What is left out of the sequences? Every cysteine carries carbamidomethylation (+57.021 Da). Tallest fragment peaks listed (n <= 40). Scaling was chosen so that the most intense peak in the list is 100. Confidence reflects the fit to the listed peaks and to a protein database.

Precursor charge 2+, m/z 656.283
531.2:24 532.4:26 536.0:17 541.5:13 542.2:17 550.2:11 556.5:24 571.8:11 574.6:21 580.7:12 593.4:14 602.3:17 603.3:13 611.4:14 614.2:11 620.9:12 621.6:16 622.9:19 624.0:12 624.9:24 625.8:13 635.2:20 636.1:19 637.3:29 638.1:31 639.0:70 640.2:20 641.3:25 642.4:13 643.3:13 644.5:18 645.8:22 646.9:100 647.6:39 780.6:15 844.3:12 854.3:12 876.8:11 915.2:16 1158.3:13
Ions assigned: 531.2 y9^2; 550.2 y5-NH3; 637.3 y6-NH3; 646.9 prec-H2O^2
ID: YSM[Oxidation]EMSSVAYK, probability 35%; alternatively YSMEM[Oxidation]SSVAYK, probability 25%; alternatively something else, probability 40%
The doubt is over which residue is modified.

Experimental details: Origin (species): Ceratopteris richardii. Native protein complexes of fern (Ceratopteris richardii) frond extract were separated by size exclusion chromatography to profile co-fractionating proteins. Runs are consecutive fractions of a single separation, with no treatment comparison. The sample: run type: fraction series; material: frond extract; extract: native extract, size exclusion chromatography. The proteins had been digested by trypsin. Spectra from Orbitrap Fusion. Fragment m/z values are accurate only to about 0.5.